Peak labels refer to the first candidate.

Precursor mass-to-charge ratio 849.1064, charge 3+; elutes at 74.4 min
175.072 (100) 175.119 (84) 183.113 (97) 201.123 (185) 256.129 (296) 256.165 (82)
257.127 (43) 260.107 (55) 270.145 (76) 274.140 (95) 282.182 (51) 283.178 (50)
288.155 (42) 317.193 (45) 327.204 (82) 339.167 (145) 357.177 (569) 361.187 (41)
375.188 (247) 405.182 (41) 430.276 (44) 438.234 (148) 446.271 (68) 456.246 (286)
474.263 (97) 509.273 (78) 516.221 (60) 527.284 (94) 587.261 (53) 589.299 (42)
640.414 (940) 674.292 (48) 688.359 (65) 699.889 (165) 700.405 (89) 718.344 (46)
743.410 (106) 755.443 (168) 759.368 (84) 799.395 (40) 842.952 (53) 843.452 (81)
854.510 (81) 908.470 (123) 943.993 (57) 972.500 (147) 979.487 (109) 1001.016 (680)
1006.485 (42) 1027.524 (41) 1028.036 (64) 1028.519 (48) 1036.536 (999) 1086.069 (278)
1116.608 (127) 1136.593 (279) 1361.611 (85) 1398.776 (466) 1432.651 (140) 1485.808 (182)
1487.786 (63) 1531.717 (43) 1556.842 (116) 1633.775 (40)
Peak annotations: 175.072: b2, 175.119: y1, 183.113: int(VT-18), 201.123: int(VT), 256.129: b3-18, 256.165: int(LAA), 257.127: int(AGGA), 260.107: int(MQ), 270.145: int(SVT-18), 274.140: b3, 283.178: int(PGK), 288.155: int(SVT), 317.193: y3, 357.177: b4-18, 375.188: b4, 430.276: y4, 456.246: b5-18, 527.284: b6-18, 640.414: y6, 699.889: y13^2, 743.410: y14^2, 755.443: y7, 842.952: y16^2, 843.452: y16^2 iso1, 854.510: y8, 908.470: y17^2, 943.993: y18^2, 972.500: y19^2, 1001.016: y20^2, 1027.524: y21-18^2, 1036.536: y21^2, 1086.069: y22^2, 1116.608: y10, 1136.593: y23^2, 1398.776: y13, 1485.808: y14, 1556.842: y15
Rank 1: SSVTVAGGAMQASPGKDFVDPILAAR (0.99)
Modifications: none
Formula: C110H181N31O36S
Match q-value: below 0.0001
Protein: Outer membrane protein beta-barrel domain-containing protein (Pden_3587, A1B811)
Protein positions: 139-164
Precursor neutral mass: 2544.297 Da
Order taken from the database: P14-K16, D17-F18, P21-I22

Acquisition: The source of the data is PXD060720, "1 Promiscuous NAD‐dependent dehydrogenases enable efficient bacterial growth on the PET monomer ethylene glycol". The specimen is from Paracoccus denitrificans SD1. Sample details: material: cells. Enzymatic digestion was performed using trypsin. MS2 spectra: HCD, acquired on Orbitrap Exploris 480.